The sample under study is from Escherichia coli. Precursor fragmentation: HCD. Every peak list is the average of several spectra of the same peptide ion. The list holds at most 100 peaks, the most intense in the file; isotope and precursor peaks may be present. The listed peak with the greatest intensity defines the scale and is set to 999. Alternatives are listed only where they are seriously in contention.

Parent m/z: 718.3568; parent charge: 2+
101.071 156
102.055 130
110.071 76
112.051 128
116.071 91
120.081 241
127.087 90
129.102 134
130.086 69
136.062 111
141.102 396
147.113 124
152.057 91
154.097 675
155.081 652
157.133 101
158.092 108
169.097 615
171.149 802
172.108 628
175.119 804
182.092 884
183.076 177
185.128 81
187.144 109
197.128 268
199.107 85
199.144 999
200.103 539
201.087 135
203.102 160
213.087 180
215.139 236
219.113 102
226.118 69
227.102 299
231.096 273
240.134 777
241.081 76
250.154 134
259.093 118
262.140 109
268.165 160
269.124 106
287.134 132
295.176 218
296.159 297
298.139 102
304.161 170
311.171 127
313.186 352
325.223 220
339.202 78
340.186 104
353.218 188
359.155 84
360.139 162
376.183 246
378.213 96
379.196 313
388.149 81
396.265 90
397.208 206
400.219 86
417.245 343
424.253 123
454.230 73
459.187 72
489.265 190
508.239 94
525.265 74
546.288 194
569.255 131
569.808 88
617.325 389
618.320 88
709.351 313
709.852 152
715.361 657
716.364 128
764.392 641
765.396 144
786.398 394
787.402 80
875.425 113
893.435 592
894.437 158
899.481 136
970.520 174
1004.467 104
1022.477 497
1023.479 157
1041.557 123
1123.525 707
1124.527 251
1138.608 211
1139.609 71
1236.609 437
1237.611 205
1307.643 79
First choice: QALTEEFAEIER
Chance of being right: 99%
Mods: none | Calculated mass: 1434.6991 Da | Intensity explained: 53% | Bonds covered: 11 of 11 | Order taken from the database: none
Explained peaks: 101.071: a1; 102.055: immonium E; 120.081: immonium F; 157.133: AL-CO internal; 158.092: y1-NH3; 172.108: a2; 175.119: y1; 182.092: b2-H2O; 183.076: b2-NH3; 185.128: AL internal; 187.144: LT-CO internal; 197.128: LT-H2O internal; 200.103: b2; 201.087: AE internal; 203.102: TE-CO internal; 213.087: TE-H2O internal; 215.139: LT internal; 219.113: FA internal; 231.096: TE internal; 241.081: EE-H2O internal; 259.093: EE internal; 287.134: y2-NH3; 295.176: b3-H2O; 296.159: b3-NH3; 304.161: y2; 313.186: b3; 360.139: TEE internal; 397.208: b4-NH3; 400.219: y3-NH3; 417.245: y3; 525.265: b5-H2O; 546.288: y4; 617.325: y5; 618.320: y5 iso1; 709.351: precursor-H2O^2; 709.852: precursor-H2O^2 iso1; 764.392: y6; 765.396: y6 iso1; 875.425: y7-H2O; 893.435: y7; 894.437: y7 iso1; 1004.467: y8-H2O; 1022.477: y8; 1023.479: y8 iso1; 1123.525: y9; 1124.527: y9 iso1; 1236.609: y10; 1237.611: y10 iso1; 1307.643: y11